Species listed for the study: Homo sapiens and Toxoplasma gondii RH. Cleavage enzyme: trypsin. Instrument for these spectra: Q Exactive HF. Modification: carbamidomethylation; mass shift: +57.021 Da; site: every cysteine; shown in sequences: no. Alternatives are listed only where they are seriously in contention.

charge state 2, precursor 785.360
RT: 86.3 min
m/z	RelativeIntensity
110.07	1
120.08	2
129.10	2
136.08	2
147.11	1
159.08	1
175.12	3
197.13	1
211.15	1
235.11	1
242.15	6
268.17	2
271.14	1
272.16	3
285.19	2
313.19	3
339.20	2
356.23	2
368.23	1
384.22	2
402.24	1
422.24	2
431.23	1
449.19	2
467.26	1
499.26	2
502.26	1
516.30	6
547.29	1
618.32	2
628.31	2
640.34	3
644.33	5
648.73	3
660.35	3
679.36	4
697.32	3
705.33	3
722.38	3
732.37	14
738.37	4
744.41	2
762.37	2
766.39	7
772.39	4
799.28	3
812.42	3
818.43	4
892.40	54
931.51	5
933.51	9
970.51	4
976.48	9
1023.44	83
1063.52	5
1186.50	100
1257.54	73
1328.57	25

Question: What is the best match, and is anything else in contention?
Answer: AGLAAYMCSENINR
Match probability: 0.99

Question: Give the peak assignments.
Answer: 175.12 y1, 402.24 y3, 732.37 y6, 892.40 y7, 1023.44 y8, 1186.50 y9, 1257.54 y10, 1328.57 y11, 242.15 b3, 313.19 b4, 384.22 b5, 547.29 b6, 499.26 y4-NH3, 628.31 y5-NH3, 285.19 a4, 356.23 a5, 235.11 int. AY, 136.08 immonium Y

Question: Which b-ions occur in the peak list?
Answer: b3, b4, b5 and b6.

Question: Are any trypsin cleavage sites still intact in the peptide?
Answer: No missed sites.

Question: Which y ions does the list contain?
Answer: y1, y3, y6, y7, y8, y9, y10 and y11.

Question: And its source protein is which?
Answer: NADP-dependent succinate-semialdehyde dehydrogenase (TGVEG_257480, A0A125YRE4, Toxoplasma gondii), residues 636 to 649; number of other genes with the same peptide: 1.